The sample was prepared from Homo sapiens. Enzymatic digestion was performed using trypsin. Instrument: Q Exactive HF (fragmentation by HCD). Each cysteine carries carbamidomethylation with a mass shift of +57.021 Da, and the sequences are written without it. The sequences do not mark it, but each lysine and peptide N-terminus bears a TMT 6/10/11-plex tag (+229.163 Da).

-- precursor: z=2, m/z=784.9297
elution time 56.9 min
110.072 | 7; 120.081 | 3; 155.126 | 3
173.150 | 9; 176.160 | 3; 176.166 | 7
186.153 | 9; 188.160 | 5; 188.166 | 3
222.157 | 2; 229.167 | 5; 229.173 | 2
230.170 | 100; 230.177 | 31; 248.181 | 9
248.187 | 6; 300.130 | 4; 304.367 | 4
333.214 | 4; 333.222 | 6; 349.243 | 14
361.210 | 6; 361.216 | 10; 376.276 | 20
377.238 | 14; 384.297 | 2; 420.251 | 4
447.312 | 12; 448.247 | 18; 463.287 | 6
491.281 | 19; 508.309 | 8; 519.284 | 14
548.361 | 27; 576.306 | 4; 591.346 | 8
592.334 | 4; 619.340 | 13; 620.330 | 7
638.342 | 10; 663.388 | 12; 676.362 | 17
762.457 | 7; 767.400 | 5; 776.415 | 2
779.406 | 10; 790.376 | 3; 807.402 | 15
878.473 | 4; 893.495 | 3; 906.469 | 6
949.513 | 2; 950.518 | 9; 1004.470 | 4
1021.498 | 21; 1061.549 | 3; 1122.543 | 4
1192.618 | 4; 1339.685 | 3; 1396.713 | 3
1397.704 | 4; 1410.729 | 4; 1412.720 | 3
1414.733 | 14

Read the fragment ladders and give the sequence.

The neutral mass calculated from the precursor m/z 784.9297 and charge 2+ is 1567.845 Da.

y series read C-terminus first; origin at water plus a proton (19.018):
y1 376.276: +357.258 = K(+229.16)
y2 447.312: +71.036 = A
y3 548.361: +101.049 = T
y4 663.388: +115.027 = D
y5 762.457: +99.069 = V
y6 893.495: +131.038 = M
y7 950.518: +57.023 = G
y9 1192.618: +242.100 = a gap (could be N + Q, in either order)
What remains between the final y ion and the whole peptide (MH+)? 376.23 = F with the terminal +229.16

We read the b series from the N-terminus, starting from a proton (1.007):
b1 377.238: +376.231 = F with the terminal +229.16
b2 491.281: +114.043 = N
b3 619.340: +128.059 = Q
b4 676.362: +57.022 = G
b5 807.402: +131.040 = M
b6 906.469: +99.067 = V
b7 1021.498: +115.029 = D
b8 1122.543: +101.045 = T
The whole peptide (MH+ - H2O) lies 428.30 above the last b ion, matching a gap (could be A + K(+229.16), in either order)

The peptide comes out as FNQGMVDTAK, calculated mass 1567.843 Da.

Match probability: 99%
Fragment annotation:
120.081  imm(F)
230.170  whole tag
300.130  internal-NQG
349.243  a1
376.276  y1
377.238  b1
447.312  y2
463.287  a2
491.281  b2
548.361  y3
591.346  a3
619.340  b3
663.388  y4
676.362  b4
762.457  y5
776.415  parent-NH3++
779.406  a5
790.376  b5-NH3
807.402  b5
878.473  a6
893.495  y6
906.469  b6
950.518  y7
1004.470  b7-NH3
1021.498  b7
1061.549  y8-NH3
1122.543  b8
1192.618  y9